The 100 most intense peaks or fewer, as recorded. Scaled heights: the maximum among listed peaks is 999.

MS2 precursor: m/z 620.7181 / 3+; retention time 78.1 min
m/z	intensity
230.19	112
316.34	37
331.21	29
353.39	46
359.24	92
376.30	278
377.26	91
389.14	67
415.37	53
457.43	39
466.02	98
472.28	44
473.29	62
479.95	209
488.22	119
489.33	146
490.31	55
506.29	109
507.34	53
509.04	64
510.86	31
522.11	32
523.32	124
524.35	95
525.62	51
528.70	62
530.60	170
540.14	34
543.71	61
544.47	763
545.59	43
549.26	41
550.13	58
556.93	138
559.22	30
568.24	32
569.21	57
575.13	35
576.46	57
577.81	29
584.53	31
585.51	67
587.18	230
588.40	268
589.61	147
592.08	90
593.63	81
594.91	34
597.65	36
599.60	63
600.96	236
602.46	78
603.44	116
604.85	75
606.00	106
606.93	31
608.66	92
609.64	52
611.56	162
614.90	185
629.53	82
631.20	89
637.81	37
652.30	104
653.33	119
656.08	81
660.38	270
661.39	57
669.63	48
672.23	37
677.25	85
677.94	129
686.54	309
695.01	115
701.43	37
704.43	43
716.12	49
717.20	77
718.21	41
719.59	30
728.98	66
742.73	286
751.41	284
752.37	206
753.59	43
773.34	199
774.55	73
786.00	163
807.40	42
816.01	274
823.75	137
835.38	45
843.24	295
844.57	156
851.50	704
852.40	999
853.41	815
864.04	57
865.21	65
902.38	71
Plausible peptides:
1. (tmt)-EIK(tmt)EEIGNLK(tmt) [very high]
PTMs: a TMT 6/10/11-plex tag on the N-terminus, a TMT 6/10/11-plex tag on K3 and a TMT 6/10/11-plex tag on K10
Monoisotopic mass: 1859.1336 Da
Precursor mass error: -0.6 ppm
Share of listed intensity explained: 27%
Bond coverage: 8 of 9
Protein match: LINE-1 type transposase domain-containing protein 1 (L1TD1, Q5T7N2)
What each peak is: y1 = 376.30, y2 = 489.33, y3 = 603.44, y4 = 660.38, y5 = 773.34, y8 2+ = 695.01, y9 2+ = 751.41, b4 2+ = 479.95, b5 2+ = 544.47, b6 2+ = 600.96, b7 2+ = 629.53, b8 2+ = 686.54, b1 or y1-NH3 = 359.24, p-H2O 3+ = 614.90, y1 isotope = 377.26, y2 isotope = 490.31, y4 isotope = 661.39

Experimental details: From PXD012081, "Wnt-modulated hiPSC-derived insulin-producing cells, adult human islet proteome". Organism: Homo sapiens. Conditions of this sample: run type: fraction series; material: hiPSC-derived pancreatic endocrine cells and adult pancreatic islets (mixed in TMT pool); extract: basic pH reversed-phase peptide fraction. Protein digestion was performed with trypsin. MS/MS on Orbitrap Fusion, fragmentation by CID. Fragment tolerance: 0.5 m/z.